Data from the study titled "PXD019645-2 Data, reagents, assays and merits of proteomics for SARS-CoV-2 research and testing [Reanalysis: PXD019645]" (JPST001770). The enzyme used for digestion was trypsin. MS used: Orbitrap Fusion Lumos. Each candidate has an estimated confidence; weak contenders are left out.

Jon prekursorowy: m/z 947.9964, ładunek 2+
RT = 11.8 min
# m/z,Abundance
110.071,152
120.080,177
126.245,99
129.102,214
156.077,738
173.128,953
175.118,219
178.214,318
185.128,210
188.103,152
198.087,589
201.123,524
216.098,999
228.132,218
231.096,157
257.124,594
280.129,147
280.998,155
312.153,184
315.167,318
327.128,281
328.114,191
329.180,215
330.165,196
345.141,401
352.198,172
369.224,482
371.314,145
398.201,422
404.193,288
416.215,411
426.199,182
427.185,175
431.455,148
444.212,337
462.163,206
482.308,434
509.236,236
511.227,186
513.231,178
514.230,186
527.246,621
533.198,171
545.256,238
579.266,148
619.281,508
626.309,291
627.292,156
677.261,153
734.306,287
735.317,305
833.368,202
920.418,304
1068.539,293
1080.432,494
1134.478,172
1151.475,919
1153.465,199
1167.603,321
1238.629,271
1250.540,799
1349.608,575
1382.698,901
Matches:
#1 ALSQLGSAVEVNEDIPPR, 90%
Formula: C81H135N23O29
Share of listed intensity explained: 16%
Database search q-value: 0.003
Measured neutral mass: 1893.978 Da
Marked peaks:
175.12: y1
185.13: b2
352.20: y3-NH3
369.22: y3
482.31: y4
1068.54: y9
1167.60: y10
1238.63: y11
1382.70: y13